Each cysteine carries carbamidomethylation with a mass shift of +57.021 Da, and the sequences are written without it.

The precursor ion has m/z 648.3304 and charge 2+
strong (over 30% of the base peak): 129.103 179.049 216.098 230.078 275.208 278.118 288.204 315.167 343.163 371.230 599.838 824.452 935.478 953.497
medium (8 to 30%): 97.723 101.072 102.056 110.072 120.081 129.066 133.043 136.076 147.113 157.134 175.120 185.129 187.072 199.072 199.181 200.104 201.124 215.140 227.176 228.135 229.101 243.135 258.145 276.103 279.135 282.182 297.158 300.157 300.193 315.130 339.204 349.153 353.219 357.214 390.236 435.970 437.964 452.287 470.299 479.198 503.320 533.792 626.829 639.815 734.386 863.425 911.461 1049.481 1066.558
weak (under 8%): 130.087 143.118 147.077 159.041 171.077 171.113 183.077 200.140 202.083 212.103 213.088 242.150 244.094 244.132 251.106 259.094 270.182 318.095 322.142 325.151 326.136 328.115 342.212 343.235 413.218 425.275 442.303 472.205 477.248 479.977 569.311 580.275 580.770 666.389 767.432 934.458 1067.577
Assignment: (carb)-DAIEGTYIDKK (0.80) or another sequence or form (0.20)
Neutral mass: 1294.646 Da
Ions assigned:
147.113 → y1
275.208 → y2
390.236 → y3
503.320 → y4
666.389 → y5
767.432 → y6
824.452 → y7
953.497 → y8
477.248 → y8++
533.792 → y9++
569.311 → y10++
159.041 → b1
230.078 → b2
343.163 → b3
472.205 → b4
129.103 → y1-H2O
130.087 → y1-NH3
935.478 → y8-H2O
325.151 → b3-H2O
202.083 → a2
315.167 → a3
639.815 → precursor-NH3++
300.157 → internal IEG
322.142 → internal GTY
357.214 → internal IDK
102.056 → imm. E
136.076 → imm. Y

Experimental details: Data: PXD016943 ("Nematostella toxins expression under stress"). The sample comes from Nematostella vectensis. Recorded for this sample: material: whole polyps (3 females pooled); strain: North Carolina population; treatment: control (20 °C, normal conditions). Protein digestion was performed with trypsin. Mass spectrometer: Q Exactive. Fragmentation method: HCD.